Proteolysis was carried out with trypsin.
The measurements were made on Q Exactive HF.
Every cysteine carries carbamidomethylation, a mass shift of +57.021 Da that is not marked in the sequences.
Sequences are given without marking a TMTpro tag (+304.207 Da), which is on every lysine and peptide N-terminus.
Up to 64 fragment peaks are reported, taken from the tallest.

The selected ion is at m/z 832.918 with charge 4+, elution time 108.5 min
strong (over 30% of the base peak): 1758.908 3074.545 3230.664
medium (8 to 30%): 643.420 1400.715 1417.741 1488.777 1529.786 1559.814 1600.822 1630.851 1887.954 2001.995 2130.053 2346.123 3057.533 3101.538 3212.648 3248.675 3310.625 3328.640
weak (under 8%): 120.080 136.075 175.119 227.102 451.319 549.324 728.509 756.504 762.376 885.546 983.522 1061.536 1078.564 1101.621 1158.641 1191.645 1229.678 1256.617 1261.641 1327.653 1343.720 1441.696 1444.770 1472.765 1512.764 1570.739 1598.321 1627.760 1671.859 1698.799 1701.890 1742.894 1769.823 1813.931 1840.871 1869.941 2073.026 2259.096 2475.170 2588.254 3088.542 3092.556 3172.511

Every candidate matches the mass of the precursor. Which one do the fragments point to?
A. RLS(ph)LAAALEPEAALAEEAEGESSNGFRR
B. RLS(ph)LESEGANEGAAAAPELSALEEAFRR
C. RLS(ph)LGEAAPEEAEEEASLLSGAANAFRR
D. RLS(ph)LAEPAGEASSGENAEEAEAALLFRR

B

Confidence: firm, 99%
Fragment assignments: 120.080 is Imm-F, 175.119 is y1, 227.102 is internal PE, 549.324 is y4, 643.420 is b3-H3PO4, 756.504 is b4-H3PO4, 885.546 is b5-H3PO4, 983.522 is b5, 1061.536 is y9-NH3, 1078.564 is y9, 1101.621 is b7-H3PO4, 1158.641 is b8-H3PO4, 1191.645 is y10, 1229.678 is b9-H3PO4, 1256.617 is b8, 1327.653 is b9, 1343.720 is b10-H3PO4, 1400.715 is y12-NH3, 1417.741 is y12, 1441.696 is b10, 1472.765 is b11-H3PO4, 1488.777 is y13, 1529.786 is b12-H3PO4, 1559.814 is y14, 1570.739 is b11, 1600.822 is b13-H3PO4, 1627.760 is b12, 1630.851 is y15, 1671.859 is b14-H3PO4, 1698.799 is b13, 1701.890 is y16, 1742.894 is b15-H3PO4, 1758.908 is y17, 1769.823 is b14, 1813.931 is b16-H3PO4, 1840.871 is b15, 1869.941 is y18-H2O, 1887.954 is y18, 2001.995 is y19, 2073.026 is y20, 2130.053 is y21, 2259.096 is y22, 2346.123 is y23, 2475.170 is y24, 2588.254 is y25, 3328.640 is parent